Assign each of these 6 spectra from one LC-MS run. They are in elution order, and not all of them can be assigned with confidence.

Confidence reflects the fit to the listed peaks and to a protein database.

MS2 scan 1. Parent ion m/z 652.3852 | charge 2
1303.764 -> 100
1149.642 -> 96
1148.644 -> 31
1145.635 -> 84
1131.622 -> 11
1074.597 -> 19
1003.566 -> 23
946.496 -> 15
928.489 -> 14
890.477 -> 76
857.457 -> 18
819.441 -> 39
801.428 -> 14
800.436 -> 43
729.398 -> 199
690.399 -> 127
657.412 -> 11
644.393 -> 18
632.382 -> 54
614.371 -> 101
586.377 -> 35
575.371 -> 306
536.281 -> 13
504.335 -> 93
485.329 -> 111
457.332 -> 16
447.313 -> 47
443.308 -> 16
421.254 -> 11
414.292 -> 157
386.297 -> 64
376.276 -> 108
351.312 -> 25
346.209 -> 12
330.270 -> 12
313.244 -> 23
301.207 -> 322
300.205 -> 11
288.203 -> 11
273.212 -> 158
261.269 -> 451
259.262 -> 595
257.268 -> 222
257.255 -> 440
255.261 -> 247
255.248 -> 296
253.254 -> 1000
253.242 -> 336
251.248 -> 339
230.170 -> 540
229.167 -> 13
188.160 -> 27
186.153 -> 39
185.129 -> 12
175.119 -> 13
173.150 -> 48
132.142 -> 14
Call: [TMT6plex]-AIAEN[Deamidated]AGAK[TMT6plex]
Certainty: near certain, 99%
Mass error: +0.7 ppm
Marked peaks:
1303.764 -> 100 "p"
1149.642 -> 96 "n/a"
1148.644 -> 31 "n/a"
1145.635 -> 84 "n/a"
1131.622 -> 11 "n/a"
1074.597 -> 19 "n/a"
1003.566 -> 23 "y8"
946.496 -> 15 "n/a"
928.489 -> 14 "b8"
890.477 -> 76 "y7"
857.457 -> 18 "b7"
819.441 -> 39 "y6"
801.428 -> 14 "y6-H2O"
800.436 -> 43 "b6"
729.398 -> 199 "b5"
690.399 -> 127 "y5"
657.412 -> 11 "n/a"
644.393 -> 18 "n/a"
632.382 -> 54 "n/a"
614.371 -> 101 "b4"
586.377 -> 35 "a4"
575.371 -> 306 "y4"
536.281 -> 13 "n/a"
504.335 -> 93 "y3"
485.329 -> 111 "b3"
457.332 -> 16 "a3"
447.313 -> 47 "y2"
443.308 -> 16 "n/a"
421.254 -> 11 "n/a"
414.292 -> 157 "b2"
386.297 -> 64 "a2"
376.276 -> 108 "y1"
351.312 -> 25 "n/a"
346.209 -> 12 "n/a"
330.270 -> 12 "n/a"
313.244 -> 23 "n/a"
301.207 -> 322 "b1"
300.205 -> 11 "n/a"
288.203 -> 11 "n/a"
273.212 -> 158 "a1"
261.269 -> 451 "n/a"
259.262 -> 595 "n/a"
257.268 -> 222 "n/a"
257.255 -> 440 "n/a"
255.261 -> 247 "n/a"
255.248 -> 296 "n/a"
253.254 -> 1000 "n/a"
253.242 -> 336 "n/a"
251.248 -> 339 "n/a"
230.170 -> 540 "tag ion"
229.167 -> 13 "n/a"
188.160 -> 27 "n/a"
186.153 -> 39 "n/a"
185.129 -> 12 "n/a"
175.119 -> 13 "n/a"
173.150 -> 48 "n/a"
132.142 -> 14 "n/a"

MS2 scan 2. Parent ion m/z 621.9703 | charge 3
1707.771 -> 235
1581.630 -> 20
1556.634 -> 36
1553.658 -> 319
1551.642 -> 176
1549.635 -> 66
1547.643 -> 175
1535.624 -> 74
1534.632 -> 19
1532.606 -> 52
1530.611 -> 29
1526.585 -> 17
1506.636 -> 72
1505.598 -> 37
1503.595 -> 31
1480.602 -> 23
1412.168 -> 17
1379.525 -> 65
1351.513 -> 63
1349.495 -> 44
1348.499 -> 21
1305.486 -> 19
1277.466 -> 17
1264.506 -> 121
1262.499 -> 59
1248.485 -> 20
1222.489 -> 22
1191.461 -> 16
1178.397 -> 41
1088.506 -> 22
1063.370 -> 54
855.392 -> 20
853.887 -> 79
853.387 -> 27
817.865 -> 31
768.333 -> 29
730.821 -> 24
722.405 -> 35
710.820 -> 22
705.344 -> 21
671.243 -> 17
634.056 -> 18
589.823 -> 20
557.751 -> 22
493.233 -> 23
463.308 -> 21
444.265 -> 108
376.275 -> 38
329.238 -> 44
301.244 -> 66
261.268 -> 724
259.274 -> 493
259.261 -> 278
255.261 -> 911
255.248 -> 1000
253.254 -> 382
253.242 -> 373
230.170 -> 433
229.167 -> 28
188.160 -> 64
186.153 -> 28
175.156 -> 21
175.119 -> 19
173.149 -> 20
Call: [TMT6plex]-VDC[Carbamidomethyl]TANTEVC[Carbamidomethyl]SK[TMT6plex] with a sodium ion in place of a proton (+21.982 Da); the site is not settled
Certainty: toss-up, 40%
Marked peaks:
1707.771 -> 235 "n/a"
1581.630 -> 20 "n/a"
1556.634 -> 36 "n/a"
1553.658 -> 319 "n/a"
1551.642 -> 176 "n/a"
1549.635 -> 66 "n/a"
1547.643 -> 175 "n/a"
1535.624 -> 74 "n/a"
1534.632 -> 19 "n/a"
1532.606 -> 52 "n/a"
1530.611 -> 29 "n/a"
1526.585 -> 17 "n/a"
1506.636 -> 72 "n/a"
1505.598 -> 37 "n/a"
1503.595 -> 31 "n/a"
1480.602 -> 23 "n/a"
1412.168 -> 17 "n/a"
1379.525 -> 65 "n/a"
1351.513 -> 63 "n/a"
1349.495 -> 44 "n/a"
1348.499 -> 21 "n/a"
1305.486 -> 19 "n/a"
1277.466 -> 17 "n/a"
1264.506 -> 121 "n/a"
1262.499 -> 59 "n/a"
1248.485 -> 20 "n/a"
1222.489 -> 22 "n/a"
1191.461 -> 16 "n/a"
1178.397 -> 41 "n/a"
1088.506 -> 22 "n/a"
1063.370 -> 54 "n/a"
855.392 -> 20 "n/a"
853.887 -> 79 "n/a"
853.387 -> 27 "n/a"
817.865 -> 31 "n/a"
768.333 -> 29 "y11 2+"
730.821 -> 24 "n/a"
722.405 -> 35 "y4"
710.820 -> 22 "y10 2+"
705.344 -> 21 "b4"
671.243 -> 17 "n/a"
634.056 -> 18 "n/a"
589.823 -> 20 "n/a"
557.751 -> 22 "n/a"
493.233 -> 23 "n/a"
463.308 -> 21 "y2"
444.265 -> 108 "b2"
376.275 -> 38 "y1"
329.238 -> 44 "b1"
301.244 -> 66 "a1"
261.268 -> 724 "n/a"
259.274 -> 493 "n/a"
259.261 -> 278 "n/a"
255.261 -> 911 "n/a"
255.248 -> 1000 "n/a"
253.254 -> 382 "n/a"
253.242 -> 373 "n/a"
230.170 -> 433 "tag ion"
229.167 -> 28 "n/a"
188.160 -> 64 "n/a"
186.153 -> 28 "n/a"
175.156 -> 21 "n/a"
175.119 -> 19 "n/a"
173.149 -> 20 "n/a"

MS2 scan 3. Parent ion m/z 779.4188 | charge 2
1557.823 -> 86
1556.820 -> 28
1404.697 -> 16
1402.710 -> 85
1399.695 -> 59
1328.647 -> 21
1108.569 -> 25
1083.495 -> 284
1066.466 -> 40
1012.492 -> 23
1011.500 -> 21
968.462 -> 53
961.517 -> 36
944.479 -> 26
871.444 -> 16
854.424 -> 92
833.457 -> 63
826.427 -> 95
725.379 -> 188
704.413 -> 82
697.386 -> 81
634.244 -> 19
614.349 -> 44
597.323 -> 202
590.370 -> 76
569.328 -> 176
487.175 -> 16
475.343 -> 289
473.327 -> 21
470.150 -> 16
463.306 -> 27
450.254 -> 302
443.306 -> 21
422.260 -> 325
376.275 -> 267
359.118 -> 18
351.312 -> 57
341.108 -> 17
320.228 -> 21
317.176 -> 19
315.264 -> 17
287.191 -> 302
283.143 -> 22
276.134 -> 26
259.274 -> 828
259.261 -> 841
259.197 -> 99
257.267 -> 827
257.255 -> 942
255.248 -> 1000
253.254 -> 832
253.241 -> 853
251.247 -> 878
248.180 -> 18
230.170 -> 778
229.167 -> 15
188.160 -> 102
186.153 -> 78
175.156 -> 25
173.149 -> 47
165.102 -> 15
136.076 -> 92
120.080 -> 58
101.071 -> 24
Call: [TMT6plex]-GYFQENDVK[TMT6plex]
Certainty: near certain, 99%
Mass error: -0.6 ppm
Marked peaks:
1557.823 -> 86 "p"
1556.820 -> 28 "n/a"
1404.697 -> 16 "n/a"
1402.710 -> 85 "n/a"
1399.695 -> 59 "n/a"
1328.647 -> 21 "n/a"
1108.569 -> 25 "n/a"
1083.495 -> 284 "b7"
1066.466 -> 40 "b7-NH3"
1012.492 -> 23 "n/a"
1011.500 -> 21 "n/a"
968.462 -> 53 "b6"
961.517 -> 36 "y6"
944.479 -> 26 "y6-NH3"
871.444 -> 16 "n/a"
854.424 -> 92 "b5"
833.457 -> 63 "y5"
826.427 -> 95 "a5"
725.379 -> 188 "b4"
704.413 -> 82 "y4"
697.386 -> 81 "a4"
634.244 -> 19 "n/a"
614.349 -> 44 "n/a"
597.323 -> 202 "b3"
590.370 -> 76 "y3"
569.328 -> 176 "a3"
487.175 -> 16 "int(QEND)"
475.343 -> 289 "y2"
473.327 -> 21 "n/a"
470.150 -> 16 "n/a"
463.306 -> 27 "n/a"
450.254 -> 302 "b2"
443.306 -> 21 "n/a"
422.260 -> 325 "a2"
376.275 -> 267 "y1"
359.118 -> 18 "int(END)"
351.312 -> 57 "n/a"
341.108 -> 17 "int(END-H2O)"
320.228 -> 21 "n/a"
317.176 -> 19 "n/a"
315.264 -> 17 "n/a"
287.191 -> 302 "b1"
283.143 -> 22 "n/a"
276.134 -> 26 "n/a"
259.274 -> 828 "n/a"
259.261 -> 841 "n/a"
259.197 -> 99 "a1"
257.267 -> 827 "n/a"
257.255 -> 942 "n/a"
255.248 -> 1000 "n/a"
253.254 -> 832 "n/a"
253.241 -> 853 "n/a"
251.247 -> 878 "n/a"
248.180 -> 18 "n/a"
230.170 -> 778 "tag ion"
229.167 -> 15 "n/a"
188.160 -> 102 "n/a"
186.153 -> 78 "n/a"
175.156 -> 25 "n/a"
173.149 -> 47 "n/a"
165.102 -> 15 "n/a"
136.076 -> 92 "imm. Y"
120.080 -> 58 "imm. F"
101.071 -> 24 "imm. Q"

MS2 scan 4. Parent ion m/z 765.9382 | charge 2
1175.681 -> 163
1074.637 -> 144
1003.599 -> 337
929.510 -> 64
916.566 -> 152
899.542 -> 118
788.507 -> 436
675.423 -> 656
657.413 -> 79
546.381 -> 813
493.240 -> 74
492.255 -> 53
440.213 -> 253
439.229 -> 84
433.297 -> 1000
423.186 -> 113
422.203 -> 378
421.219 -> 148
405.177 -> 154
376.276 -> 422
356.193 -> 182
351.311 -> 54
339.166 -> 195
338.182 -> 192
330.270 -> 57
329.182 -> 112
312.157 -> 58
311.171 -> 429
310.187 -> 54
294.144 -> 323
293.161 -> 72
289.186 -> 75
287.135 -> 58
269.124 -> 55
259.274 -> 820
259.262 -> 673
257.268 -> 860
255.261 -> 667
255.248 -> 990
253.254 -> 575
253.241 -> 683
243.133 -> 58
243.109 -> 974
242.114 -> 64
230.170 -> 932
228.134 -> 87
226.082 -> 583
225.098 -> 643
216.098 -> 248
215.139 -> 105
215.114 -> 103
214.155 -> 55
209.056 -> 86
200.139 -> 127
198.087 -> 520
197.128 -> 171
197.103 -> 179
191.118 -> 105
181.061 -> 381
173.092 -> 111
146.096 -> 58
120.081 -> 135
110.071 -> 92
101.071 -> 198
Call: QNITASQLELGK[TMT6plex]
Certainty: near certain, 99%
Mass error: +0.2 ppm
Marked peaks:
1175.681 -> 163 "y9"
1074.637 -> 144 "y8"
1003.599 -> 337 "y7"
929.510 -> 64 "n/a"
916.566 -> 152 "y6"
899.542 -> 118 "y6-NH3"
788.507 -> 436 "y5"
675.423 -> 656 "y4"
657.413 -> 79 "y4-H2O"
546.381 -> 813 "y3"
493.240 -> 74 "n/a"
492.255 -> 53 "n/a"
440.213 -> 253 "b4-NH3"
439.229 -> 84 "b4-H2O"
433.297 -> 1000 "y2"
423.186 -> 113 "n/a"
422.203 -> 378 "n/a"
421.219 -> 148 "n/a"
405.177 -> 154 "n/a"
376.276 -> 422 "y1"
356.193 -> 182 "b3"
351.311 -> 54 "n/a"
339.166 -> 195 "b3-NH3"
338.182 -> 192 "b3-H2O"
330.270 -> 57 "n/a"
329.182 -> 112 "int(NIT)"
312.157 -> 58 "n/a"
311.171 -> 429 "int(NIT-H2O)"
310.187 -> 54 "n/a"
294.144 -> 323 "n/a"
293.161 -> 72 "n/a"
289.186 -> 75 "n/a"
287.135 -> 58 "int(ASQ)"
269.124 -> 55 "int(ASQ-H2O)"
259.274 -> 820 "n/a"
259.262 -> 673 "n/a"
257.268 -> 860 "n/a"
255.261 -> 667 "n/a"
255.248 -> 990 "n/a"
253.254 -> 575 "n/a"
253.241 -> 683 "n/a"
243.133 -> 58 "int(LE)"
243.109 -> 974 "b2"
242.114 -> 64 "n/a"
230.170 -> 932 "tag ion"
228.134 -> 87 "int(NI)"
226.082 -> 583 "b2-NH3"
225.098 -> 643 "b2-H2O"
216.098 -> 248 "int(SQ)"
215.139 -> 105 "int(IT)"
215.114 -> 103 "a2"
214.155 -> 55 "n/a"
209.056 -> 86 "n/a"
200.139 -> 127 "int(NI-CO)"
198.087 -> 520 "int(SQ-H2O)"
197.128 -> 171 "int(IT-H2O)"
197.103 -> 179 "n/a"
191.118 -> 105 "n/a"
181.061 -> 381 "n/a"
173.092 -> 111 "int(TA)"
146.096 -> 58 "n/a"
120.081 -> 135 "n/a"
110.071 -> 92 "n/a"
101.071 -> 198 "a1"

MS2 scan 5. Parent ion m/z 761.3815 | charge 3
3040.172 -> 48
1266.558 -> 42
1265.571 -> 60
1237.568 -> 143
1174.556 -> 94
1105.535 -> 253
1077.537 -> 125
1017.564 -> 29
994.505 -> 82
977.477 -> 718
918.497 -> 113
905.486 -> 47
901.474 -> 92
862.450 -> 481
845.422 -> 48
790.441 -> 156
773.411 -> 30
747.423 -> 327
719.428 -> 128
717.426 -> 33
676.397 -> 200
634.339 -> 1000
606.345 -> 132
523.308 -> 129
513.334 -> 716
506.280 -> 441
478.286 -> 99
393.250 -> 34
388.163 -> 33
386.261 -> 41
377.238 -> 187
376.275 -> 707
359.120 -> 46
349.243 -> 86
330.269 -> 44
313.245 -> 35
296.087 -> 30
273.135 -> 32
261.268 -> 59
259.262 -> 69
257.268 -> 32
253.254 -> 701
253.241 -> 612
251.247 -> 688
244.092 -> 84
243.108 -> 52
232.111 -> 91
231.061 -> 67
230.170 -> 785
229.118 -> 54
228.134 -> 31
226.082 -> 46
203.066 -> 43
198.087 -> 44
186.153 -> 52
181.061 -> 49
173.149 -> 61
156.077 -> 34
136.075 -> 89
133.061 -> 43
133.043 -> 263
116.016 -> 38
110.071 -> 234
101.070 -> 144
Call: [TMT6plex]-FEQIDN[Deamidated]QC[Carbamidomethyl]VQNYHK[TMT6plex]
Certainty: near certain, 99%
Mass error: +1.0 ppm
Marked peaks:
3040.172 -> 48 "n/a"
1266.558 -> 42 "n/a"
1265.571 -> 60 "b8"
1237.568 -> 143 "a8"
1174.556 -> 94 "n/a"
1105.535 -> 253 "b7"
1077.537 -> 125 "a7"
1017.564 -> 29 "y6"
994.505 -> 82 "n/a"
977.477 -> 718 "b6"
918.497 -> 113 "y5"
905.486 -> 47 "n/a"
901.474 -> 92 "y5-NH3"
862.450 -> 481 "b5"
845.422 -> 48 "b5-NH3"
790.441 -> 156 "y4"
773.411 -> 30 "y4-NH3"
747.423 -> 327 "b4"
719.428 -> 128 "a4"
717.426 -> 33 "n/a"
676.397 -> 200 "y3"
634.339 -> 1000 "b3"
606.345 -> 132 "a3"
523.308 -> 129 "n/a"
513.334 -> 716 "y2"
506.280 -> 441 "b2"
478.286 -> 99 "a2"
393.250 -> 34 "n/a"
388.163 -> 33 "int(QC[Carbamidomethyl]V)"
386.261 -> 41 "n/a"
377.238 -> 187 "b1"
376.275 -> 707 "y1"
359.120 -> 46 "int(DN[Deamidated]Q)"
349.243 -> 86 "a1"
330.269 -> 44 "n/a"
313.245 -> 35 "n/a"
296.087 -> 30 "n/a"
273.135 -> 32 "n/a"
261.268 -> 59 "n/a"
259.262 -> 69 "n/a"
257.268 -> 32 "n/a"
253.254 -> 701 "n/a"
253.241 -> 612 "n/a"
251.247 -> 688 "n/a"
244.092 -> 84 "int(N[Deamidated]Q)"
243.108 -> 52 "int(QN)"
232.111 -> 91 "n/a"
231.061 -> 67 "int(DN[Deamidated])"
230.170 -> 785 "tag ion"
229.118 -> 54 "int(ID)"
228.134 -> 31 "int(VQ)"
226.082 -> 46 "n/a"
203.066 -> 43 "int(DN[Deamidated]-CO)"
198.087 -> 44 "n/a"
186.153 -> 52 "n/a"
181.061 -> 49 "n/a"
173.149 -> 61 "n/a"
156.077 -> 34 "n/a"
136.075 -> 89 "imm. Y"
133.061 -> 43 "n/a"
133.043 -> 263 "imm. C(cam)"
116.016 -> 38 "n/a"
110.071 -> 234 "imm. H"
101.070 -> 144 "imm. Q"

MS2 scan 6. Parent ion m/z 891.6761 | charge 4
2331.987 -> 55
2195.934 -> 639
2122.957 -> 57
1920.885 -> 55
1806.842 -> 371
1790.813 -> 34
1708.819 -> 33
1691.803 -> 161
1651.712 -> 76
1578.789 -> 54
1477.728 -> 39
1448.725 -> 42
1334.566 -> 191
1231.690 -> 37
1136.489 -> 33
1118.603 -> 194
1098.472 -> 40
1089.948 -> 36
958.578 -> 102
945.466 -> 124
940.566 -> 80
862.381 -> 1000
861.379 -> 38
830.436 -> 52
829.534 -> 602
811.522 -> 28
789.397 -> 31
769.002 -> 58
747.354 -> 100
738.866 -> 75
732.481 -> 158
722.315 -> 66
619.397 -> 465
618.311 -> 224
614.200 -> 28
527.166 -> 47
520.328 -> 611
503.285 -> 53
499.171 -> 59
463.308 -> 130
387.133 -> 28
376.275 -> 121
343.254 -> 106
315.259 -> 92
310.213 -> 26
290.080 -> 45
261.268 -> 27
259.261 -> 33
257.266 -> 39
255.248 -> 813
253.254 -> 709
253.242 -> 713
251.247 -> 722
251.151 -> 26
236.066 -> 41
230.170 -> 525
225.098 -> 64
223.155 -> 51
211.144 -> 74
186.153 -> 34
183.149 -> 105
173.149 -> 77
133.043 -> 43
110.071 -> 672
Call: [TMT6plex]-LC[Carbamidomethyl]DEDPC[Carbamidomethyl]K[TMT6plex]TNN[Deamidated]GGC[Carbamidomethyl]DHIC[Carbamidomethyl]EPLVGSK[TMT6plex]
Certainty: very likely, 85%
Mass error: -0.5 ppm
Marked peaks:
2331.987 -> 55 "n/a"
2195.934 -> 639 "b15"
2122.957 -> 57 "n/a"
1920.885 -> 55 "b13"
1806.842 -> 371 "b11"
1790.813 -> 34 "n/a"
1708.819 -> 33 "n/a"
1691.803 -> 161 "b10"
1651.712 -> 76 "n/a"
1578.789 -> 54 "n/a"
1477.728 -> 39 "n/a"
1448.725 -> 42 "n/a"
1334.566 -> 191 "n/a"
1231.690 -> 37 "y9"
1136.489 -> 33 "n/a"
1118.603 -> 194 "y8"
1098.472 -> 40 "b15 2+"
1089.948 -> 36 "n/a"
958.578 -> 102 "y7"
945.466 -> 124 "int(PC[Carbamidomethyl]K[TMT6plex]TNN[Deamidated])"
940.566 -> 80 "y7-H2O"
862.381 -> 1000 "b5"
861.379 -> 38 "n/a"
830.436 -> 52 "int(PC[Carbamidomethyl]K[TMT6plex]TN)"
829.534 -> 602 "y6"
811.522 -> 28 "y6-H2O"
789.397 -> 31 "n/a"
769.002 -> 58 "n/a"
747.354 -> 100 "b4"
738.866 -> 75 "b8 2+"
732.481 -> 158 "y5"
722.315 -> 66 "n/a"
619.397 -> 465 "y4"
618.311 -> 224 "b3"
614.200 -> 28 "n/a"
527.166 -> 47 "n/a"
520.328 -> 611 "y3"
503.285 -> 53 "b2"
499.171 -> 59 "n/a"
463.308 -> 130 "y2"
387.133 -> 28 "int(C[Carbamidomethyl]EP)"
376.275 -> 121 "y1"
343.254 -> 106 "b1"
315.259 -> 92 "a1"
310.213 -> 26 "int(PLV)"
290.080 -> 45 "int(C[Carbamidomethyl]E)"
261.268 -> 27 "n/a"
259.261 -> 33 "n/a"
257.266 -> 39 "n/a"
255.248 -> 813 "n/a"
253.254 -> 709 "n/a"
253.242 -> 713 "n/a"
251.247 -> 722 "n/a"
251.151 -> 26 "int(HI)"
236.066 -> 41 "n/a"
230.170 -> 525 "tag ion"
225.098 -> 64 "n/a"
223.155 -> 51 "y2-H2O 2+"
211.144 -> 74 "int(PL)"
186.153 -> 34 "n/a"
183.149 -> 105 "int(PL-CO)"
173.149 -> 77 "n/a"
133.043 -> 43 "imm. C(cam)"
110.071 -> 672 "imm. H"

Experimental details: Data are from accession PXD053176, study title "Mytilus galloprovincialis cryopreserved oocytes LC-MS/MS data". The sample under study is from Mytilus galloprovincialis. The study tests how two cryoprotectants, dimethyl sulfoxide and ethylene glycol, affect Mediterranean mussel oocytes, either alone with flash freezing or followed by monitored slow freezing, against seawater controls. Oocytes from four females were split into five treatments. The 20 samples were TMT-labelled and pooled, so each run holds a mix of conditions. Recorded for this sample: material: oocytes; multiplexed conditions: seawater control, DMSO 1.5 M, ethylene glycol 1.5 M, each cryoprotectant with flash freezing or monitored slow freezing; fraction: 3. Proteolysis: trypsin. Acquisition instrument: LTQ Orbitrap Elite.